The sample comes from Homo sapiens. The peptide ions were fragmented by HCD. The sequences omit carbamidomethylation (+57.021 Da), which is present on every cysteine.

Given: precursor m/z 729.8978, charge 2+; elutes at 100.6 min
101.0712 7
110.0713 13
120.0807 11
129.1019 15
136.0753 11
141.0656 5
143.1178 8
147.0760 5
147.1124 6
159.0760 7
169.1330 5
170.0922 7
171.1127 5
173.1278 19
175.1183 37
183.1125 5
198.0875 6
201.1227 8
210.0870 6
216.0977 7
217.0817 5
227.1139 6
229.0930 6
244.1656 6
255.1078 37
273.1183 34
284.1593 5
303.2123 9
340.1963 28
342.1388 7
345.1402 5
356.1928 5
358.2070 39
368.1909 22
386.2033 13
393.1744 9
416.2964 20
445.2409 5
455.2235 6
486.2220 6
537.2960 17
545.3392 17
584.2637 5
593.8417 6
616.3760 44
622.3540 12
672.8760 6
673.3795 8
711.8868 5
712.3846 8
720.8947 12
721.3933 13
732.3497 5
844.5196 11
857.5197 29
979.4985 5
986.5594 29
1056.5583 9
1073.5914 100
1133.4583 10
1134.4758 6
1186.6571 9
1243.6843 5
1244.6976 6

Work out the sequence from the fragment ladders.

For precursor m/z 729.8978 and charge 2+: neutral mass 1457.781 Da.

y ladder, starting at 19.018 for water plus a proton, read from the C-terminus:
y1 175.1183: +156.1005 = R
y2 303.2123: +128.0940 = K
y3 416.2964: +113.0841 = L/I
y4 545.3392: +129.0428 = E
y5 616.3760: +71.0368 = A
y7 857.5197: +241.1437 = maybe L/I + Q; order not shown
y8 986.5594: +129.0397 = E
y9 1073.5914: +87.0320 = S
Delta mass, final y ion to intact peptide (MH+): 385.20 = unidentified residues

For the b series, read from the N-terminus and start from a proton (1.007):
b? 216.0977: +215.0904 = maybe N + T, or Q + S; order not shown
b? 273.1183: +57.0206 = G
b? 386.2033: +113.0850 = L/I

Together the steps give [215.0904]GLSE[241.1437]AELKR, with each open stretch written as its mass. L stands for leucine or isoleucine, which have the same mass.

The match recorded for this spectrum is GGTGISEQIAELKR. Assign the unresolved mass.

215.0904: GGT, 215.091 by calculation
241.1437: QI, 241.143 by calculation
The whole peptide comes to 1457.784 Da, against 1457.781 measured.

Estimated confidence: very high, 99%
Assigned peaks:
175.1183,y1
303.2123,y2
416.2964,y3
545.3392,y4
616.3760,y5
857.5197,y7
986.5594,y8
1073.5914,y9
537.2960,y9(2+)
593.8417,y10(2+)
622.3540,y11(2+)
672.8760,y12(2+)
216.0977,b3
273.1183,b4
386.2033,b5
1056.5583,y9-17
198.0875,b3-18
255.1078,b4-18
368.1909,b5-18
455.2235,b6-18
584.2637,b7-18
358.2070,a5
720.8947,p-18(2+)
141.0656,int GT-18
143.1178,int GI-28
159.0760,int GT
171.1127,int GI
173.1278,int IS-28
183.1125,int IS-18
201.1227,int IS
217.0817,int SE
345.1402,int SEQ
101.0712,imm(Q)
673.3795,y12(2+) isotope
721.3933,p-18(2+) isotope